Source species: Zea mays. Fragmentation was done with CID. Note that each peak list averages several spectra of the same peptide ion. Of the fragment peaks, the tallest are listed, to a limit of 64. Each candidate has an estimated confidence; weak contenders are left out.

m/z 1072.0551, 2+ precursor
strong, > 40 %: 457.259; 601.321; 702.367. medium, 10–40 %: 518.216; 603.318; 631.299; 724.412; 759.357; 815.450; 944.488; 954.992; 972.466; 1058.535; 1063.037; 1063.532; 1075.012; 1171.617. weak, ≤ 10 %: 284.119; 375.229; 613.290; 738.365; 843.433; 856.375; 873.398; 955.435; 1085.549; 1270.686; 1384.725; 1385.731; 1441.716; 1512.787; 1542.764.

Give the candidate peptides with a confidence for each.
FSPDAIQNVLNELTPETVR, 99%

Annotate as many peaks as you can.
ion	m/z
int(PDA)	284.119
y3	375.229
b5	518.216
y5	601.321
b6-H2O	613.290
b6	631.299
y6	702.367
b7	759.357
y7	815.450
b8-NH3	856.375
b8	873.398
y8	944.488
y17++	954.992
b9-NH3	955.435
b9	972.466
y9	1058.535
precursor-H2O++	1063.037
precursor-NH3++	1063.532
b10	1085.549
y10	1171.617
y11	1270.686
y12	1384.725
y12 M+1	1385.731
b13	1441.716
y13	1512.787
b14	1542.764

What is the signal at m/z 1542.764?
m/z 1542.764 is labelled b14, which refers to the first 14 residues (FSPDAIQNVLNELT), charge 1+.

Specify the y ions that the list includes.
y3, y5, y6, y7, y8, y9, y10, y11, y12, y13 and y17.

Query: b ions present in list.
b5, b6, b7, b8, b9, b10, b13 and b14.